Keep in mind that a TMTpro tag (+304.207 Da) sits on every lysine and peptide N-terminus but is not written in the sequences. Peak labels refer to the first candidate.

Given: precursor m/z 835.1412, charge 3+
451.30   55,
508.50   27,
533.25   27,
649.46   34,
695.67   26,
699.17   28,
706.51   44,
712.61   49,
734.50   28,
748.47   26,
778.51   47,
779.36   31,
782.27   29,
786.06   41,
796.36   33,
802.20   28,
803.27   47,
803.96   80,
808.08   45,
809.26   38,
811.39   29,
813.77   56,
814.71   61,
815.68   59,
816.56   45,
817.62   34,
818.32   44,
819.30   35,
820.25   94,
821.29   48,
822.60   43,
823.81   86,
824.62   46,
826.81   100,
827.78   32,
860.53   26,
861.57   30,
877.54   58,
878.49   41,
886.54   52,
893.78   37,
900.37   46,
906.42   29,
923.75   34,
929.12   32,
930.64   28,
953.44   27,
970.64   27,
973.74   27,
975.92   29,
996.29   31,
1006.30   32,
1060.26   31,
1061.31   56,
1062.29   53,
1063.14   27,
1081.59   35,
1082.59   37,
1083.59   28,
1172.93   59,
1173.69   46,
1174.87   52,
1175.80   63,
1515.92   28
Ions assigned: 451.30 is y1, 649.46 is y3, 706.51 is y4, 820.25 is y5, 877.54 is y6, 1081.59 is b7, 813.77 is b12++, 860.53 is y6-NH3, 734.50 is b4-H2O, 695.67 is b10++ or y17+++, 821.29 is y5 isotope, 878.49 is y6 isotope
Top candidate: NVAYDTLPIVVHGNGPTK [90%]
Modifications: only the fixed ones | Molecular formula: C101[13C]14H185N25[15N]4O32 | Matched intensity: 20% | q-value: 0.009 | Protein: Multifunctional procollagen lysine hydroxylase and glycosyltransferase LH3 (PLOD3, O60568) | Species: Homo sapiens | Neutral mass: 2502.402 Da

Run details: Species of origin: Homo sapiens. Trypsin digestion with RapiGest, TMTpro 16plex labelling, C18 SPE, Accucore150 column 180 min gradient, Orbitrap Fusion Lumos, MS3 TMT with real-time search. Protease used: trypsin. Spectra were recorded on Orbitrap Fusion Lumos using CID fragmentation. Fragment tolerance: 0.5 m/z.